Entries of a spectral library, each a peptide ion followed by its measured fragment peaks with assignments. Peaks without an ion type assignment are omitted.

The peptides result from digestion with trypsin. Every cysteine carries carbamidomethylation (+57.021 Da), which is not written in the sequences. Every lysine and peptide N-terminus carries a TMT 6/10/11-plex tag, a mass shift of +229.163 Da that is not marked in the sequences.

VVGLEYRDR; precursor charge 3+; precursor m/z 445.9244
112.087 = 167 = immonium R-NH3
136.076 = 373 = immonium Y
143.118 = 146 = internal-GL-CO
158.092 = 72 = y(1)-NH3
171.113 = 79 = internal-GL
175.119 = 688 = y(1)
230.170 = 507 = intact tag
273.119 = 90 = y(2)-NH3
290.145 = 171 = y(2)
296.645 = 85 = y(4)-NH3²⁺
301.243 = 282 = a(1)
305.158 = 777 = y(4)²⁺
329.238 = 518 = b(1)
428.307 = 276 = b(2)
429.220 = 140 = y(3)-NH3
435.198 = 91 = internal-YRD
454.732 = 78 = y(7)²⁺
485.328 = 1000 = b(3)
504.267 = 189 = y(8)²⁺
570.417 = 175 = a(4)
592.283 = 294 = y(4)-NH3
598.412 = 291 = b(4)
721.326 = 180 = y(5)-NH3
727.454 = 171 = b(5)
891.431 = 143 = y(7)-NH3
990.499 = 86 = y(8)-NH3
Est. probability: 0.99